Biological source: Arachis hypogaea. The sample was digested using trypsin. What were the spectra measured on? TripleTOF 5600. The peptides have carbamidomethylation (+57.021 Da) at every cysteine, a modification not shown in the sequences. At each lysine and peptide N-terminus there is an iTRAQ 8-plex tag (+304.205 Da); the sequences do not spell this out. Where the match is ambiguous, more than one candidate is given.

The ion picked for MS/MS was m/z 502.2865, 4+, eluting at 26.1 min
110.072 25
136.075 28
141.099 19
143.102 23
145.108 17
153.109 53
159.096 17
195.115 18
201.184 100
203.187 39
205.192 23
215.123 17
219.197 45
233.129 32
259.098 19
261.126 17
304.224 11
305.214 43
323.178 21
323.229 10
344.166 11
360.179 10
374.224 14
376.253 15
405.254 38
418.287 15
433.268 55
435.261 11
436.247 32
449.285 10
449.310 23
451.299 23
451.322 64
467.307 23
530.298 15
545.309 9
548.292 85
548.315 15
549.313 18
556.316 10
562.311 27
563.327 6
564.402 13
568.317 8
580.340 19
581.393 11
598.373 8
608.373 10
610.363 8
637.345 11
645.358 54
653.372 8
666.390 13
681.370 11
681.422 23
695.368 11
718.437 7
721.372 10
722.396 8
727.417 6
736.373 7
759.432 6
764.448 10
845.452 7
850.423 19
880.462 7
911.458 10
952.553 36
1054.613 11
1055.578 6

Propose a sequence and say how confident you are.
QDPPPLPYLTEK
Confidence: confident, 99%
Lower-ranked matches: none

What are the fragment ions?
136.075 = imm Y | 305.214 = whole tag | 405.254 = int. PPPL | 433.268 = b1 | 451.322 = y1 | 530.298 = b2-H2O | 548.292 = b2 | 563.327 = y2-NH3 | 568.317 = int. PPLPY | 580.340 = y2 | 645.358 = b3 | 681.422 = y3 | 952.553 = b6 | 1054.613 = y6